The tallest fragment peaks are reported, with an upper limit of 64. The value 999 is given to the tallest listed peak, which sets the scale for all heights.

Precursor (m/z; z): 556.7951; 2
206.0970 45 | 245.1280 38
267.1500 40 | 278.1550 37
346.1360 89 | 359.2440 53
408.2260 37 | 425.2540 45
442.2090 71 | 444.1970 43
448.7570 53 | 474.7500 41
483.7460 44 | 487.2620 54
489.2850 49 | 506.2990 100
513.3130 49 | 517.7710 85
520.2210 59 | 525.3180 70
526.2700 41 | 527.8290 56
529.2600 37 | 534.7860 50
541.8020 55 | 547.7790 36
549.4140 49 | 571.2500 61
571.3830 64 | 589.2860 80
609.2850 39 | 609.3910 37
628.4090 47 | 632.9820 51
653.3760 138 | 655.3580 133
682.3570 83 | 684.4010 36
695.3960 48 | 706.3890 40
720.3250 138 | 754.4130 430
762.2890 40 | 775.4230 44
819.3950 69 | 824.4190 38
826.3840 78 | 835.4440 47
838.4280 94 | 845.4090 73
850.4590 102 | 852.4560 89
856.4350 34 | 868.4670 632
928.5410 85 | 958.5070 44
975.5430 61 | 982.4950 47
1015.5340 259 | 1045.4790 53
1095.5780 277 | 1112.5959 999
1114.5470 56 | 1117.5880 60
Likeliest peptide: PFNTFFLAR
Certainty: 0.99
PTMs: none | Chemical formula: C55H77N13O12 | Monoisotopic mass: 1111.5815 Da | Bond coverage: 3 of 8 | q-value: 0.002 | Neutral mass: 1111.576 Da | Cleavage: one end was not made by the enzyme | Residues the ladder does not order: N3-T4, F5-R9
Explained peaks: y_7 868.4670, y_8 1015.5340, y_5 653.3760, y_7-H2O 850.4590, b_4-H2O 442.2090, y_4-NH3 489.2850, b_2 245.1280, int. FFL 408.2260

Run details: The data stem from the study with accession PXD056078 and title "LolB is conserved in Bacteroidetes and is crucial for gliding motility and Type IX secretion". The sample was sourced from Flavobacterium johnsoniae. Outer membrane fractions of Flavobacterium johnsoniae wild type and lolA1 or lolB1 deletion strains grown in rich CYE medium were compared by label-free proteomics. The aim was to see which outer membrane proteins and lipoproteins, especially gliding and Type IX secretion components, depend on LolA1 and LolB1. Enzyme used for proteolysis: trypsin. Which instrument? timsTOF Pro.